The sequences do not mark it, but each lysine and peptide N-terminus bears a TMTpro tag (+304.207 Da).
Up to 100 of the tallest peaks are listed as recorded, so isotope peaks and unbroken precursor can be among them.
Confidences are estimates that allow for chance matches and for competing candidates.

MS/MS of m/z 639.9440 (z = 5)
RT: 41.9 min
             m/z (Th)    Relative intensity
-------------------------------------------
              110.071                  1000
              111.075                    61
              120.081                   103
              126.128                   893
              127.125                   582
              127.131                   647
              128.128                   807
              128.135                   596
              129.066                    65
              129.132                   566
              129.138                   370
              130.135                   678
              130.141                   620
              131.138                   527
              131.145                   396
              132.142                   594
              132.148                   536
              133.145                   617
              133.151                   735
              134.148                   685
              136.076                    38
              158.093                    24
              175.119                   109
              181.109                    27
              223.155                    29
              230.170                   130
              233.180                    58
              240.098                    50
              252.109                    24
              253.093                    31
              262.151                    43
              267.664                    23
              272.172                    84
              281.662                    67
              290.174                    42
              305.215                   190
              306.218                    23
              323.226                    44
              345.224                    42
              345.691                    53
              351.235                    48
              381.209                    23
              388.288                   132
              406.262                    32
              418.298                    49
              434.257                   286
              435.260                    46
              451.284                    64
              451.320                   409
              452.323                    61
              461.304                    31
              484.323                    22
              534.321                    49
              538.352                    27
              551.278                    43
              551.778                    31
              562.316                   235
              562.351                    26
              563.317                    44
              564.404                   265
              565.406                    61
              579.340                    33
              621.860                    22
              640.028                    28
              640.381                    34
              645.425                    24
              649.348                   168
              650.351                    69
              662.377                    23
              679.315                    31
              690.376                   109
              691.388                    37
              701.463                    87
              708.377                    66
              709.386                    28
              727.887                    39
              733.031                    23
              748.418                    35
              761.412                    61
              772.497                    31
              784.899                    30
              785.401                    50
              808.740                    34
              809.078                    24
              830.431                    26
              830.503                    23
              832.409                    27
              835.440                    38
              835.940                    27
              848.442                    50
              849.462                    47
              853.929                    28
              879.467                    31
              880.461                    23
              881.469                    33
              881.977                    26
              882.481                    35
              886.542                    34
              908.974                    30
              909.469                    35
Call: EQQASMEEKFHNELNAHIK (prob. 0.99)
Elemental formula: C121[13C]21H226N32[15N]6O42S | Monoisotopic mass: 3194.6964 Da | Cleavages seen: 14 of 18 | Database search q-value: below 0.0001 | Protein match: Nucleoprotein TPR (TPR, P12270) | Precursor neutral mass: 3194.684 Da
Peak annotations: 110.071 immonium H, 111.075 immonium H iso1, 120.081 immonium F, 126.128 tag reporter, 127.125 tag reporter, 127.131 tag reporter, 128.128 tag reporter, 128.135 tag reporter, 129.132 tag reporter, 129.138 tag reporter, 130.135 tag reporter, 130.141 tag reporter, 131.138 tag reporter, 131.145 tag reporter, 132.142 tag reporter, 132.148 tag reporter, 133.145 tag reporter, 133.151 tag reporter, 134.148 tag reporter, 252.109 int HN, 305.215 whole tag, 306.218 whole tag iso1, 351.235 y3^2, 406.262 a1, 434.257 b1, 435.260 b1 iso1, 451.320 y1, 452.323 y1 iso1, 534.321 a2, 562.316 b2, 562.351 int EK, 563.317 b2 iso1, 564.404 y2, 565.406 y2 iso1, 621.860 y8^2, 662.377 a3, 690.376 b3, 701.463 y3, 733.031 b13^3, 761.412 b4, 772.497 y4, 808.740 b15^3, 809.078 b15^3 iso1, 830.431 b5-H2O, 835.440 b9^2, 835.940 b9^2 iso1, 848.442 b5, 886.542 y5, 908.974 b10^2, 909.469 b10^2 iso1

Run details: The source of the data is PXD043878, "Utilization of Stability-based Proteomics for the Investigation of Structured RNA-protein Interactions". Sample organism: Homo sapiens. The digesting enzyme was trypsin. Acquired on Orbitrap Exploris 480 with HCD.